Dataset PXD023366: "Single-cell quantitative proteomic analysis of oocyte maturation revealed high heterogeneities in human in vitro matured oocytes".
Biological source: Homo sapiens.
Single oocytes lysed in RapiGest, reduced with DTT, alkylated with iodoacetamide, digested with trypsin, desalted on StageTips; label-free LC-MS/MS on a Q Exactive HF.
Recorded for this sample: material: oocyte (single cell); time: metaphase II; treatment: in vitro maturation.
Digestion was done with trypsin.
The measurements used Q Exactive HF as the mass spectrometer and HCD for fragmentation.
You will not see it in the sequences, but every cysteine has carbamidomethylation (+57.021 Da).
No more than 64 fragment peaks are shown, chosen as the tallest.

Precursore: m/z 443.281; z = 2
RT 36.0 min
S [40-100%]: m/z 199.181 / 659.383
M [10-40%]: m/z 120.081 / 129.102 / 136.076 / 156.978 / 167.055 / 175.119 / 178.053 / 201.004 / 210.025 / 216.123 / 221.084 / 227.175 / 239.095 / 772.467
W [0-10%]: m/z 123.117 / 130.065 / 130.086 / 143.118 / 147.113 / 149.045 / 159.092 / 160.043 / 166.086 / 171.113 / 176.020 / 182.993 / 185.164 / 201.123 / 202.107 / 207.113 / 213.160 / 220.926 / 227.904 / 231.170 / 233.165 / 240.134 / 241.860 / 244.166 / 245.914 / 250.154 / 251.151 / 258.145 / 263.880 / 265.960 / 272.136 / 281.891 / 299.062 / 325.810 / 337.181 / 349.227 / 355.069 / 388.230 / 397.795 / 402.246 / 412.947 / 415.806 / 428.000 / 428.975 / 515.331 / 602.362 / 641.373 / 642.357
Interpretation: LLGSLLNR, 0.99
Molecular formula: C39H72N12O11
Explained intensity: 34%
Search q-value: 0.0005
Organism: Homo sapiens
Observed mass: 884.547 Da
Stretches of unproven order: L6-N7
Fragment assignments: y1 at 175.119, y3 at 402.246, y4 at 515.331, y5 at 602.362, y6 at 659.383, y7 at 772.467, b2 at 227.175, y2-NH3 at 272.136, y6-H2O at 641.373, y6-NH3 at 642.357, a2 at 199.181, internal LGS-H2O at 240.134, internal LGS at 258.145